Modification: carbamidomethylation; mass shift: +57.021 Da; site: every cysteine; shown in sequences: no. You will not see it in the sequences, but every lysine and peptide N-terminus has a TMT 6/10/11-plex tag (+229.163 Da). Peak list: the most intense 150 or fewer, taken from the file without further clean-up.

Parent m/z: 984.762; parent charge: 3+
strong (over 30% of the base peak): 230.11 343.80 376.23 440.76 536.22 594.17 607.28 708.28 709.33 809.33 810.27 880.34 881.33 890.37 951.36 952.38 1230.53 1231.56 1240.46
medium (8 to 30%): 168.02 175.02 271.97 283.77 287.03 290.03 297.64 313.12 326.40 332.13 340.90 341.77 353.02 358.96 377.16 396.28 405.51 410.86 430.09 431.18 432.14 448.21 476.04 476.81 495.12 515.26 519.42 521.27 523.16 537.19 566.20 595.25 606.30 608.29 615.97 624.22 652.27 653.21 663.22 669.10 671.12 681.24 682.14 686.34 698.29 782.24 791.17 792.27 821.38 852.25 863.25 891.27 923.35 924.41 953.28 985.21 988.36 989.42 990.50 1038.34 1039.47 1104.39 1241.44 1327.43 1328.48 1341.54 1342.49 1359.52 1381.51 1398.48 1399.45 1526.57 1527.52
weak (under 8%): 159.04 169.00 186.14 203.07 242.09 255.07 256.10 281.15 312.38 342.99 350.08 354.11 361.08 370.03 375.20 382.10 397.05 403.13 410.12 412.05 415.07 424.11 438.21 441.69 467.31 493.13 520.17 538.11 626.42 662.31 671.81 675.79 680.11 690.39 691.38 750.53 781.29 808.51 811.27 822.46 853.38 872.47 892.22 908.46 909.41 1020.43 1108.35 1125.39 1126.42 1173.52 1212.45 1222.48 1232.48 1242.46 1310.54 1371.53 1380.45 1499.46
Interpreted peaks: 376.23 is y1 +K | 536.22 is y2 +C | 607.28 is y3 +A | 708.28 is y4 +T | 821.38 is y5 +L | 988.36 is y6 +S[Phospho] | 287.03 is b1 +G | 431.18 is b3 +GS | 594.17 is b4 +Y | 681.24 is b5 +S | 809.33 is b6 +Q | 880.34 is b7 +A | 440.76 is b7++ | 951.36 is b8 +A | 1038.34 is b9 +S | 1125.39 is b10 +S | 1240.46 is b11 +D | 1327.43 is b12 +S | 1398.48 is b13 +A | 1526.57 is b14 +Q | 1173.52 is b21++ | 890.37 is y6-H3PO4 | 989.42 is y7-H3PO4 | 1328.48 is y10-H3PO4 | 663.22 is b5-H2O | 1020.43 is b9-H2O | 1222.48 is b11-H2O | 924.41 is b17-H2O++ | 403.13 is a3 | 566.20 is a4 | 781.29 is a6 | 923.35 is a8 | 377.16 is y1 isotope | 537.19 is y2 isotope | 595.25 is b4 isotope | 608.29 is y3 isotope | 682.14 is b5 isotope | 709.33 is y4 isotope | 810.27 is b6 isotope | 822.46 is y5 isotope | 881.33 is b7 isotope | 891.27 is y6-H3PO4 isotope | 990.50 is y7-H3PO4 isotope | 1039.47 is b9 isotope | 1241.44 is b11 isotope | 1399.45 is b13 isotope | 1527.52 is b14 isotope
Candidates:
1. GGSYSQAASSDSAQGS[Phospho]DVS[Phospho]LTACK (high, 95%)
Mods: phosphorylation on S16 and phosphorylation on S19 | Chemical formula: C108[13C]8H190N30[15N]2O51P2S | Monoisotopic mass: 2951.2663 Da

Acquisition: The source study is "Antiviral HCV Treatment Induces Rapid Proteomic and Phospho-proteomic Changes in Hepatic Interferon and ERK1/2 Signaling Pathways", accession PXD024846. The biological source of the sample is Homo sapiens. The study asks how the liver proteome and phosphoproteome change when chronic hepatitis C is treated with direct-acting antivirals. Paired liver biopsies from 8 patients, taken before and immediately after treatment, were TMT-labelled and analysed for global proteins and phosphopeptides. Recorded for this sample: material: liver biopsy; clinical group: chronic hepatitis C virus infection; treatment: before and after direct-acting antiviral therapy mixed in TMT plex. For these measurements the instrument was Orbitrap Fusion. The fragment scans are low resolution (about ±0.5 m/z).